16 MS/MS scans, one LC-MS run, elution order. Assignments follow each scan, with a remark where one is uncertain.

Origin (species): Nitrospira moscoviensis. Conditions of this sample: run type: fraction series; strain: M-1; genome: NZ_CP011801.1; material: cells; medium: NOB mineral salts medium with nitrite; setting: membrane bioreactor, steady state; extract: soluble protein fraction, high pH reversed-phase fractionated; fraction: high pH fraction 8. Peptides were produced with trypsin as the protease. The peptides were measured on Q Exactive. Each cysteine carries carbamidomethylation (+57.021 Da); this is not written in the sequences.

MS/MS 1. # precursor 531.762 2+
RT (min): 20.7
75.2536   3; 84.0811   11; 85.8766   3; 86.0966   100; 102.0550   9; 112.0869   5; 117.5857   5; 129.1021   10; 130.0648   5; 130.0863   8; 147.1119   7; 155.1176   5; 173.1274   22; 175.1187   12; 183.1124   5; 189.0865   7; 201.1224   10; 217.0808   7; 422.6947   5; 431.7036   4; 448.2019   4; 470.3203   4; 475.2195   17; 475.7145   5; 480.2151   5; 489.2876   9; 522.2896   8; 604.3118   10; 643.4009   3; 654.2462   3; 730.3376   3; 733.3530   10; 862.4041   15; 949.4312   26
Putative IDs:
1. LSEEDRWK | 99%
Molecular formula: C46H71N13O16 | Source protein: Putative Cytochrome c (NITMOv2_0731, A0A0K2G980) | Species: Nitrospira moscoviensis | Order taken from the database: none
Peaks accounted for: immonium K-NH3 at 84.0811, immonium L/I at 86.0966, immonium E at 102.0550, immonium R-NH3 at 112.0869, y1-H2O at 129.1021, y1-NH3 at 130.0863, y1 at 147.1119, a2 at 173.1274, b2-H2O at 183.1124, SE-CO internal at 189.0865, b2 at 201.1224, SE internal at 217.0808, y6-H2O++ at 422.6947, y6++ at 431.7036, y7++ at 475.2195, y3 at 489.2876, y4 at 604.3118, b6 at 730.3376, y5 at 733.3530, y6 at 862.4041, y7 at 949.4312

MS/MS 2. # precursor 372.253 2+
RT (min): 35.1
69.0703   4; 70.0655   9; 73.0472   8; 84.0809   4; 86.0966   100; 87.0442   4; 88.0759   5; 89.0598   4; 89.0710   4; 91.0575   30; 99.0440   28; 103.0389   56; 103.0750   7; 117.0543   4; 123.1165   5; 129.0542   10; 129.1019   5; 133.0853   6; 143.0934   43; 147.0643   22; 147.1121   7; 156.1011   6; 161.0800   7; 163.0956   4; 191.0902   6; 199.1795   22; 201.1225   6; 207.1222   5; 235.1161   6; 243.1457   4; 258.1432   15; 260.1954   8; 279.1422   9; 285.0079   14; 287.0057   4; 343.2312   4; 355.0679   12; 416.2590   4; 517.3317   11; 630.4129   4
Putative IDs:
1. IISGLIK | 95%
Molecular formula: C35H66N8O9 | Source protein: S23 ribosomal protein (NITMOv2_3511, A0A0K2GG34) | Species: Nitrospira moscoviensis | Order taken from the database: S3-L5
Peaks accounted for: immonium K-NH3 at 84.0809, immonium L/I at 86.0966, y1-H2O at 129.1019, y1 at 147.1121, a2 at 199.1795, ISG internal at 258.1432, y2 at 260.1954, y5 at 517.3317, y6 at 630.4129

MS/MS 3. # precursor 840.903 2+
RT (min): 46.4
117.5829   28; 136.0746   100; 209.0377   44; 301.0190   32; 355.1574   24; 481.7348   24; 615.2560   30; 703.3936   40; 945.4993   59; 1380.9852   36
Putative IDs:
1. GTYGEEVNQGDVTAIK | 60%
2. another sequence or form | 40%
Peaks accounted for: immonium Y at 136.0746, y7 at 703.3936, y9 at 945.4993

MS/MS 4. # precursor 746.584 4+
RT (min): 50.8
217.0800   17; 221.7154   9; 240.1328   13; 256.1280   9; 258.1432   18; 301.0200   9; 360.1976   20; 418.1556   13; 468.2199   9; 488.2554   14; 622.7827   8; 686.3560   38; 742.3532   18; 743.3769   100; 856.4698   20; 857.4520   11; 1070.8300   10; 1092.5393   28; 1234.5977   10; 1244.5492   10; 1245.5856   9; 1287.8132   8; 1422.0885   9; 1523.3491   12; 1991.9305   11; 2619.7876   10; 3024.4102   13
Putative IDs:
1. SEGGSPGDTGPTCTPVPAAGGNCLGPTQGGAR | 90%
Molecular formula: C119H191N39O47S2 | Source protein: Uncharacterized protein (NITMOv2_1266, A0A0K2G9Z6) | Species: Nitrospira moscoviensis | Order taken from the database: S1-E2, G3-S5, P6-V16, P17-L24, P26-T27, G29-R32
Peaks accounted for: b2 at 217.0800, PAA internal at 240.1328, TGP internal at 256.1280, y4 at 360.1976, b5 at 418.1556, PAAGGN internal at 468.2199, y5 at 488.2554, y7 at 686.3560, y16++ at 742.3532, y8 at 743.3769

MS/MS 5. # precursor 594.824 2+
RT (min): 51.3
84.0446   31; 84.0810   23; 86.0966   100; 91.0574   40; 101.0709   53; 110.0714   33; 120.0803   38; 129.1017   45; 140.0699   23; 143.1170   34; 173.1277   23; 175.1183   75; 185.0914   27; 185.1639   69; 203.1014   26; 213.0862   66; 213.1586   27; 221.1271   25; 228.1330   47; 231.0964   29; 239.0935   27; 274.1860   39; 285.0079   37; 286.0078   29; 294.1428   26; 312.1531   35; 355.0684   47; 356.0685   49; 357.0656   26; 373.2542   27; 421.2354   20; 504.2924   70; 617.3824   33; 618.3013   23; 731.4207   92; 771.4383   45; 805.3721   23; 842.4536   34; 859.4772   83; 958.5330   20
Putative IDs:
1. ETVQNLMVVR | 99%
Molecular formula: C50H89N15O16S | Source protein: Glucose-6-phosphate 1-dehydrogenase (zwf1, A0A0K2GB65) | Species: Nitrospira moscoviensis | Order taken from the database: E1-T2
Peaks accounted for: immonium E-H2O at 84.0446, immonium L/I at 86.0966, immonium Q at 101.0709, y1 at 175.1183, a2 at 203.1014, b2-H2O at 213.0862, VQ internal at 228.1330, b2 at 231.0964, y2 at 274.1860, b3-H2O at 312.1531, y3 at 373.2542, y4 at 504.2924, y5 at 617.3824, y6 at 731.4207, y7-NH3 at 842.4536, y7 at 859.4772

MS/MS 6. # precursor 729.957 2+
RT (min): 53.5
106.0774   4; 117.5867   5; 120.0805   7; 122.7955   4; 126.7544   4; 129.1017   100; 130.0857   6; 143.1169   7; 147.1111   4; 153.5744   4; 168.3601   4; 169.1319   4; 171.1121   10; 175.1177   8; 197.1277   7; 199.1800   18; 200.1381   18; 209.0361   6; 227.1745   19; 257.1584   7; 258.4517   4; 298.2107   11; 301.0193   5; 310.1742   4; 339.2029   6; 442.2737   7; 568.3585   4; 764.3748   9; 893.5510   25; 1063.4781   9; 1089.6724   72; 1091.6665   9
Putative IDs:
1. LGAKPVPIQIPIGR | 90%
Molecular formula: C68H119N19O16 | Source protein: Elongation factor G (fusA, A0A0K2G9I2) | Species: Nitrospira moscoviensis | Order taken from the database: L1-G2, A3-K4, P5-V6, P7-I10, P11-G13
Peaks accounted for: a2 at 143.1169, b2 at 171.1121, y1 at 175.1177, GAK internal at 257.1584, PIQ internal at 339.2029, y4 at 442.2737, y8 at 893.5510, y10 at 1089.6724

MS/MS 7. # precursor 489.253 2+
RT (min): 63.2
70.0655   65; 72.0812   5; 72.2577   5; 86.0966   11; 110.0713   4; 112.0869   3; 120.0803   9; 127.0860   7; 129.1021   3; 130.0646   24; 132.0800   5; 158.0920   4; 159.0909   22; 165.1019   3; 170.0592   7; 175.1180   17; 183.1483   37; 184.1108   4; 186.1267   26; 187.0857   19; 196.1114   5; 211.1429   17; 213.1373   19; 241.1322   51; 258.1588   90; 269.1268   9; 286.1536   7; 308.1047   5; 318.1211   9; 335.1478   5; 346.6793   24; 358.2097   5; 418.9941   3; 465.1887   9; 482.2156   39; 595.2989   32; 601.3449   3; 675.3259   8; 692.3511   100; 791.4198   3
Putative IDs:
1. WVPLFCR | 99%
Molecular formula: C47H68N12O9S | Source protein: Uncharacterized protein (NITMOv2_3625, A0A0K2GHC7) | Species: Nitrospira moscoviensis | Order taken from the database: none
Peaks accounted for: immonium P at 70.0655, immonium V at 72.0812, immonium L/I at 86.0966, immonium R-NH3 at 112.0869, immonium F at 120.0803, y1-NH3 at 158.0920, immonium W at 159.0909, y1 at 175.1180, PL-CO internal at 183.1483, PL internal at 211.1429, a2 at 258.1588, b2 at 286.1536, FC internal at 308.1047, y2-NH3 at 318.1211, y2 at 335.1478, y5++ at 346.6793, PLF internal at 358.2097, y3-NH3 at 465.1887, y3 at 482.2156, y4 at 595.2989, y5-NH3 at 675.3259, y5 at 692.3511, y6 at 791.4198

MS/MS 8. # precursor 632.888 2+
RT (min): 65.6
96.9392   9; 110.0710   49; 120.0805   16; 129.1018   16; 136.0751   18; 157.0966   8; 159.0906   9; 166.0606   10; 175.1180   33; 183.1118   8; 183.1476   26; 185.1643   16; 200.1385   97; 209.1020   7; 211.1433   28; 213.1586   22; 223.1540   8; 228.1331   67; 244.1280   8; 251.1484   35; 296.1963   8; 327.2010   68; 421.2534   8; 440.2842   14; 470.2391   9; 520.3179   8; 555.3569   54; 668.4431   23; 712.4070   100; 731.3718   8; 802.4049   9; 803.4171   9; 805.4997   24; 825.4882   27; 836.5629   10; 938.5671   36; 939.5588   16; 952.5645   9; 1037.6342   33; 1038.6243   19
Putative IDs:
1. NIVIIPIGGVNR | 90%
Molecular formula: C57H101N17O15 | Source protein: Putative amino acid permease YdaO (ydaO, A0A0K2GGT7) | Species: Nitrospira moscoviensis | Order taken from the database: N1-I2, P6-N11
Peaks accounted for: y1 at 175.1180, IP-CO internal at 183.1476, IV-CO internal at 185.1643, a2 at 200.1385, IP internal at 211.1433, IV internal at 213.1586, b2 at 228.1331, b3 at 327.2010, b4 at 440.2842, y7 at 712.4070, y8 at 825.4882, y9 at 938.5671, y10 at 1037.6342
Looks chimeric with: VGSAFHLPLLGR (2+), giving b2 at 157.0966, b3 at 244.1280, y5 at 555.3569, y6 at 668.4431, y7 at 805.4997, y8 at 952.5645

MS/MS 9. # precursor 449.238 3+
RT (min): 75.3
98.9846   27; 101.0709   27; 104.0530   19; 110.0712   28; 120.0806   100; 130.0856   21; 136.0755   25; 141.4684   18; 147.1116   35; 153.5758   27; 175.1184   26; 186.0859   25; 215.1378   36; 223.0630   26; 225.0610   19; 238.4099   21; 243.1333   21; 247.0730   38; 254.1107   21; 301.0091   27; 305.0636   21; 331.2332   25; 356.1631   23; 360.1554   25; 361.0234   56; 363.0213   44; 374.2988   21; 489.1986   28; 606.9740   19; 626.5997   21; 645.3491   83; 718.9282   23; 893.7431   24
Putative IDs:
1. ELMDIVGGAEALK | 90%
Molecular formula: C58H100N14O20S | Source protein: ATP synthase gamma chain (atpG, A0A0K2G6Y5) | Species: Nitrospira moscoviensis | Order taken from the database: E1-L2, M3-D4, I5-V6, G7-E10, A11-L12
Peaks accounted for: immonium M at 104.0530, y1-NH3 at 130.0856, y1 at 147.1116, GGA internal at 186.0859, a2 at 215.1378, b2 at 243.1333, y3 at 331.2332, b3-H2O at 356.1631, LMD internal at 360.1554, b4 at 489.1986, y7 at 645.3491

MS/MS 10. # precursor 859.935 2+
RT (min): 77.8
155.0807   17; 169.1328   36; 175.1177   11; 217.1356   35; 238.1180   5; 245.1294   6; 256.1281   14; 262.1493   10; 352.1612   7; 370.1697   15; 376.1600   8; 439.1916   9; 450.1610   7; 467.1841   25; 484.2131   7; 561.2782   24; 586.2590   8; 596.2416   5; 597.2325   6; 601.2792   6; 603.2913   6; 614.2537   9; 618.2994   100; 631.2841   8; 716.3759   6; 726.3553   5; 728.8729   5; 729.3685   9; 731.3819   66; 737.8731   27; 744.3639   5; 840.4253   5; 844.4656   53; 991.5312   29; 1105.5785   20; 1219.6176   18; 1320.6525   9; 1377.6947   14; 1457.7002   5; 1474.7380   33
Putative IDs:
1. IMPGTNNFLLGPAMSR | 99%
Molecular formula: C75H123N21O21S2 | Source protein: Nicotinate-nucleotide--dimethylbenzimidazole phosphoribosyltransferase (cobT, A0A0K2GCC8) | Species: Nitrospira moscoviensis | Order taken from the database: I1-M2, G4-T5, P12-M14
Peaks accounted for: PG internal at 155.0807, y1 at 175.1177, a2 at 217.1356, PGT-H2O internal at 238.1180, b2 at 245.1294, PGT internal at 256.1281, y2 at 262.1493, PGTN internal at 370.1697, y3-NH3 at 376.1600, PGTNN internal at 484.2131, y5 at 561.2782, y6 at 618.2994, PGTNNF internal at 631.2841, y14-H2O++ at 728.8729, y14-H2O++ M+1 at 729.3685, y7 at 731.3819, y14++ at 737.8731, y8 at 844.4656, y9 at 991.5312, y10 at 1105.5785, y11 at 1219.6176, y13 at 1377.6947, y14 at 1474.7380

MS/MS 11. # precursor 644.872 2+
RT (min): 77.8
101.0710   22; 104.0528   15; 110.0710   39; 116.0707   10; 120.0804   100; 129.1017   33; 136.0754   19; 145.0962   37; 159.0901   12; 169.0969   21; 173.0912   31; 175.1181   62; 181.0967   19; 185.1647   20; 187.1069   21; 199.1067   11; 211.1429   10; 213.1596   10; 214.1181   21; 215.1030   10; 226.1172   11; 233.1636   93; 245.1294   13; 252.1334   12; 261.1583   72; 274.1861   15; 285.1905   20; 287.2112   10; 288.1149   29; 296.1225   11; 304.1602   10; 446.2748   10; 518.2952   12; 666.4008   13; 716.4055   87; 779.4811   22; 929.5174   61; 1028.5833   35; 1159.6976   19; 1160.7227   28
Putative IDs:
1. FLVGGVPTPFVR | 90%
Molecular formula: C63H97N15O14 | Source protein: Putative TonB-dependent receptor (NITMOv2_0554, A0A0K2G7T3) | Species: Nitrospira moscoviensis | Order taken from the database: F1-L2, G4-V6, P7-F10
Peaks accounted for: immonium F at 120.0804, y1 at 175.1181, PT-H2O internal at 181.0967, LV-CO internal at 185.1647, PT internal at 199.1067, LV internal at 213.1596, VGG internal at 214.1181, a2 at 233.1636, PF internal at 245.1294, b2 at 261.1583, y2 at 274.1861, y6 at 716.4055, y9 at 929.5174, y10 at 1028.5833

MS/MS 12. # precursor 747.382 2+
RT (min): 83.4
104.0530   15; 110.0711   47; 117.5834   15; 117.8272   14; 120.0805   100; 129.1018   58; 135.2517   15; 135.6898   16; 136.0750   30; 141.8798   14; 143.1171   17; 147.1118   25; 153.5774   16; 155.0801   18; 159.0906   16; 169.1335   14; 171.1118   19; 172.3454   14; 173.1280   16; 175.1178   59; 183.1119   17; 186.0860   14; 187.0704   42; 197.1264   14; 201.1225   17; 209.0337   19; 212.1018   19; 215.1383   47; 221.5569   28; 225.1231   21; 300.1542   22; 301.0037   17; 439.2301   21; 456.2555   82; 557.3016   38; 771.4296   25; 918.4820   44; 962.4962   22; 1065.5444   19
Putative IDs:
1. ELGEFFTLTPPSR | 90%
Molecular formula: C69H104N16O21 | Source protein: Protein nucleotidyltransferase YdiU (ydiU, A0A0K2GK34) | Species: Nitrospira moscoviensis | Order taken from the database: E1-G3, E4-F6, T7-L8, P10-S12
Peaks accounted for: immonium F at 120.0805, y1 at 175.1178, a2 at 215.1383, b2-H2O at 225.1231, b3 at 300.1542, y4-NH3 at 439.2301, y4 at 456.2555, y5 at 557.3016, y7 at 771.4296

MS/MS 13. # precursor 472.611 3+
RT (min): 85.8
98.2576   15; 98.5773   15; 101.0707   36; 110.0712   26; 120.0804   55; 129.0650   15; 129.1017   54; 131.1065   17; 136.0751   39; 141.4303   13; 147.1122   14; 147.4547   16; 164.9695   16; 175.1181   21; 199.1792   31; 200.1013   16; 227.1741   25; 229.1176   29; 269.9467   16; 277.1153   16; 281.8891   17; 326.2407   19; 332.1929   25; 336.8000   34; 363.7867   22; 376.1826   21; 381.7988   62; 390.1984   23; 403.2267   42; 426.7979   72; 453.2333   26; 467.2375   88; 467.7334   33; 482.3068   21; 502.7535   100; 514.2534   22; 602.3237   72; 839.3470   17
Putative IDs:
1. LLVEFLVAQAGQK | 99%
Molecular formula: C66H110N16O18 | Source protein: ABC transporter, periplasmic binding component, putative Fe3+ transport system (NITMOv2_0915, A0A0K2G903) | Species: Nitrospira moscoviensis | Order taken from the database: E4-V7, A8-Q9, G11-Q12
Peaks accounted for: immonium Q at 101.0707, immonium F at 120.0804, y1-H2O at 129.1017, y1 at 147.1122, a2 at 199.1792, b2 at 227.1741, b3 at 326.2407, y3 at 332.1929, VEF internal at 376.1826, EFL internal at 390.1984, y4 at 403.2267, y5-NH3 at 514.2534, y6 at 602.3237

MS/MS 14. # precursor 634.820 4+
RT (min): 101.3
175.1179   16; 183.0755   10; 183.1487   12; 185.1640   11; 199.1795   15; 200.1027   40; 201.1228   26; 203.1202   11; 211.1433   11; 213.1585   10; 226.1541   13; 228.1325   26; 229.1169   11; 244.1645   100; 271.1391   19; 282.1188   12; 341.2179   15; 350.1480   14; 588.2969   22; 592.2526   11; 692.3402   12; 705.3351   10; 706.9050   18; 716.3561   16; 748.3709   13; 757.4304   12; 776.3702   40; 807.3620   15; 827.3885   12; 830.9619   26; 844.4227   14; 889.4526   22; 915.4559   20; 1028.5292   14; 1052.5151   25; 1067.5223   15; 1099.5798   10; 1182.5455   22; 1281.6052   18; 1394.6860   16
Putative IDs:
1. GSHFYLALYWAQALAQQTQDPK | 99%
Molecular formula: C118H170N30O33 | Source protein: Isocitrate dehydrogenase [NADP] (idh, A0A0K2G8E9) | Species: Nitrospira moscoviensis | Order taken from the database: G1-H3, F4-Y5, W10-Q12, T18-D20, P21-K22
Peaks accounted for: AQ internal at 200.1027, y2-H2O at 226.1541, y2 at 244.1645, AQA internal at 271.1391, b3 at 282.1188, YW internal at 350.1480, y5 at 588.2969, b5 at 592.2526, b6 at 705.3351, y6 at 716.3561, a7 at 748.3709, b7 at 776.3702, y7-NH3 at 827.3885, y7 at 844.4227, b8 at 889.4526, y8 at 915.4559, y9 at 1028.5292, b9 at 1052.5151, y10 at 1099.5798
Looks chimeric with: GIGGIIIVDFIDMEREK (3+), giving b3 at 228.1325, y5 at 692.3402, y6 at 807.3620, y8 at 1067.5223, y9 at 1182.5455, y10 at 1281.6052, y11 at 1394.6860

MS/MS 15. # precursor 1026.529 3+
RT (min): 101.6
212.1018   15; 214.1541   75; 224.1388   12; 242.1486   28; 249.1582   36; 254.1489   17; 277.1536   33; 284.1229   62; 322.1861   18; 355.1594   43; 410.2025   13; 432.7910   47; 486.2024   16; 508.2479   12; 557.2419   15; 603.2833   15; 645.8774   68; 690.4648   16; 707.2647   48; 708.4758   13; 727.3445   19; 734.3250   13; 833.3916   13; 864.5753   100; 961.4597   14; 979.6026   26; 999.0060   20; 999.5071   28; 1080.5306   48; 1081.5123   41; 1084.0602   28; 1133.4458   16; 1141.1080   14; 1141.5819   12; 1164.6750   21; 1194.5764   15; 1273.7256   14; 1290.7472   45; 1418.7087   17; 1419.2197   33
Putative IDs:
1. QIPADAMALGIPAYEMDPVDDPLLPLRR | 90%
Molecular formula: C137H221N35O41S2 | Source protein: Lipoprotein (NITMOv2_2118, A0A0K2GC55) | Species: Nitrospira moscoviensis | Order taken from the database: Q1-I2, P3-M7, A8-L9, G10-I11, P12-D17, P18-D20, P22-R28
Peaks accounted for: a2 at 214.1541, b2-H2O at 224.1388, b2 at 242.1486, PAD internal at 284.1229, PADA internal at 355.1594, y7++ at 432.7910, PADAM internal at 486.2024, y11++ at 645.8774, PLLPLR internal at 690.4648, PAYEMD internal at 707.2647, b7 at 727.3445, y7 at 864.5753, y8 at 979.6026, y17++ at 999.0060, y17++ M+1 at 999.5071, y19++ at 1084.0602, y11-NH3 at 1273.7256, y11 at 1290.7472, y26++ at 1418.7087, y26++ M+1 at 1419.2197

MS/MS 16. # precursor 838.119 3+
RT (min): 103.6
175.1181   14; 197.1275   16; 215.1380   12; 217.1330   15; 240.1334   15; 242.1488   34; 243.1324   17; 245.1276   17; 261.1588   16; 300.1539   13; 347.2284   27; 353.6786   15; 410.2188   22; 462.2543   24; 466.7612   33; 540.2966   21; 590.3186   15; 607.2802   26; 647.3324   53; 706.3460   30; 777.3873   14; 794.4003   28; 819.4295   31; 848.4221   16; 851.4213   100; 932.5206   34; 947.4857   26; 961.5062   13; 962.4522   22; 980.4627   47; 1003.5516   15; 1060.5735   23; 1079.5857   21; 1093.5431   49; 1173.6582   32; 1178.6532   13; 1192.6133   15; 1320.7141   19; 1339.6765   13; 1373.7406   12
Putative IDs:
1. VAAPAATEHVILFVLEGFGQDSLK | 99%
Molecular formula: C116H182N28O34 | Source protein: Uncharacterized protein (NITMOv2_4502, A0A0K2GIW1) | Species: Nitrospira moscoviensis | Order taken from the database: V1-A3, P4-H9, G19-Q20, S22-K24
Peaks accounted for: LE-CO internal at 215.1380, AAP internal at 240.1334, b3 at 242.1488, LE internal at 243.1324, LF internal at 261.1588, LEG internal at 300.1539, y3 at 347.2284, y4 at 462.2543, PAATEH internal at 607.2802, y6 at 647.3324, y7 at 794.4003, b9 at 848.4221, y8 at 851.4213, b10 at 947.4857, y9-H2O at 962.4522, y9 at 980.4627, b11 at 1060.5735, y10 at 1093.5431, b12 at 1173.6582, y11 at 1192.6133, b13 at 1320.7141, y12 at 1339.6765